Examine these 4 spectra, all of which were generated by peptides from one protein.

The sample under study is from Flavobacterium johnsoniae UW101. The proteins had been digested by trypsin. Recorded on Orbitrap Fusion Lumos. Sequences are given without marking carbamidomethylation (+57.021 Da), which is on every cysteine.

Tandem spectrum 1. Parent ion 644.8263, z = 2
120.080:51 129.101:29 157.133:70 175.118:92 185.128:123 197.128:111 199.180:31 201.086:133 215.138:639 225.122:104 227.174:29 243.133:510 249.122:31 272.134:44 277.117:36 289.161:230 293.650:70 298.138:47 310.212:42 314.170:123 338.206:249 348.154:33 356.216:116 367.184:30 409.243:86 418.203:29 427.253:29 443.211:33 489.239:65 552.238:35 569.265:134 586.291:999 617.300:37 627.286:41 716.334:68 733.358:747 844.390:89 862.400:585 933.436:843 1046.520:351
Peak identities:
  175.118 y1 +R
  289.161 y2 +N
  418.203 y3 +E
  489.239 y4 +A
  586.291 y5 +P
  293.650 y5^2
  733.358 y6 +F
  367.184 y6^2
  862.400 y7 +E
  933.436 y8 +A
  1046.520 y9 +L
  243.133 b2 +EL
  356.216 b3 +L
  427.253 b4 +A
  272.134 y2-NH3
  569.265 y5-NH3
  716.334 y6-NH3
  844.390 y7-H2O
  225.122 b2-H2O
  338.206 b3-H2O
  409.243 b4-H2O
  215.138 a2
  157.133 LA-CO internal
  185.128 LA internal
  199.180 LL-CO internal
  201.086 AE internal
  227.174 LL internal
  249.122 EF-CO internal
  277.117 EF internal
  298.138 PAE internal
  314.170 LAE internal
  348.154 AEF internal
  120.080 Imm-F
Best match: ELLAEFPAENR (99%)

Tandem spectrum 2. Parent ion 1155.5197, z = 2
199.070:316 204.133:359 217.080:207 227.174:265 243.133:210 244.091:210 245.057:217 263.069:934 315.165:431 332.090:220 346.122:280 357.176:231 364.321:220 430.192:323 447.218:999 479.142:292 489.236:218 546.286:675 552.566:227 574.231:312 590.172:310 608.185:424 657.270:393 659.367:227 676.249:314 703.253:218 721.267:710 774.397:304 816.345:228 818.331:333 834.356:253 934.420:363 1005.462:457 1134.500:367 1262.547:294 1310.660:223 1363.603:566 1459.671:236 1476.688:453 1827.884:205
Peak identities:
  204.133 y2 +GK
  447.218 y4 +NE
  546.286 y5 +V
  659.367 y6 +I
  774.397 y7 +D
  934.420 y8 +C
  1005.462 y9 +A
  1134.500 y10 +E
  1363.603 y12 +TQ
  1476.688 y13 +I
  263.069 b2 +M(ox)D
  479.142 b4 +SE
  608.185 b5 +E
  721.267 b6 +L
  834.356 b7 +I
  315.165 y3-H2O
  430.192 y4-NH3
  1459.671 y13-NH3
  199.070 b2-CH4SO
  245.057 b2-H2O
  332.090 b3-H2O
  590.172 b5-H2O
  657.270 b6-CH4SO
  703.253 b6-H2O
  816.345 b7-H2O
  217.080 SE internal
  227.174 LI internal
  243.133 EL internal
  244.091 NE internal
  346.122 SEE internal
Best match: M(ox)DSEELIITQEACDIVNEGK (99%)

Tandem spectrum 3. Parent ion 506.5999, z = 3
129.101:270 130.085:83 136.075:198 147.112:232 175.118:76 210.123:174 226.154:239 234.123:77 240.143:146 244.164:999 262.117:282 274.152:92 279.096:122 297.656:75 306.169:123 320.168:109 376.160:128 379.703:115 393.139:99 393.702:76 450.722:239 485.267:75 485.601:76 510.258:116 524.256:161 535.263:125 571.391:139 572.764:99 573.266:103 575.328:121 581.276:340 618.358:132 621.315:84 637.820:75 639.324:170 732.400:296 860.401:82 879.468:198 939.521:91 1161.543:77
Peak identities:
  147.112 y1 +K
  244.164 y2 +P
  618.358 y5 +FNL
  732.400 y6 +N
  879.468 y7 +F
  639.324 b5
  320.168 b5^2
  393.702 b6^2 +F
  450.722 b7^2 +N
  524.256 b8^2 +F
  1161.543 b9 +N
  581.276 b9^2
  637.820 b10^2 +L
  129.101 y1-H2O
  130.085 y1-NH3
  226.154 y2-H2O
  621.315 b5-H2O
  572.764 b9-NH3^2
  234.123 FN-CO internal
  262.117 FN internal
  376.160 NFN internal
  573.266 b9-NH3^2 isotope
Best match: (ac)-MKLSHFNFNLPK (99%)

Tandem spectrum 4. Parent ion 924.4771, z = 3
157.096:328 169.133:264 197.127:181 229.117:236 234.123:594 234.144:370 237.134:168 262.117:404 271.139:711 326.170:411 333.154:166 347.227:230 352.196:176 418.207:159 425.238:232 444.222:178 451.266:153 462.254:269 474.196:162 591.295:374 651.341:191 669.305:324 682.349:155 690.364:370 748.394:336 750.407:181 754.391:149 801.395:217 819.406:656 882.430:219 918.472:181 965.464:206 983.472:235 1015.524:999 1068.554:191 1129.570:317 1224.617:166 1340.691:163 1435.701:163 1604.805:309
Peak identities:
  234.144 y2 +SK
  347.227 y3 +L
  462.254 y4 +D
  591.295 y5 +E
  690.364 y6 +V
  819.406 y7 +E
  918.472 y8 +V
  1015.524 y9 +P
  1129.570 y10 +N
  1604.805 y15
  157.096 b2 +GV
  271.139 b3 +N
  418.207 b4 +F
  748.394 b15^2
  801.395 y7-H2O
  169.133 PV-CO internal
  197.127 PV internal
  229.117 EV internal
  234.123 NF-CO internal
  237.134 HV internal
  262.117 NF internal
  326.170 PVE internal
  333.154 NFA internal
  352.196 TLH internal
  425.238 PVEV internal
  451.266 VTLH internal
  669.305 PVEVED internal
Best match: GVNFAEVTLHVGLGTFNPVEVEDLSK (99%)

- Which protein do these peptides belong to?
  S-adenosylmethionine:tRNA ribosyltransferase-isomerase (queA, A5FMM5).

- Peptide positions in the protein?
  MKLSHFNFNLPK (1-12), ELLAEFPAENR (13-23), GVNFAEVTLHVGLGTFNPVEVEDLSK (204-229), MDSEELIITQEACDIVNEGK (232-251).

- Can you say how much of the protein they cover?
  That is 69 of 349 residues, so 20%.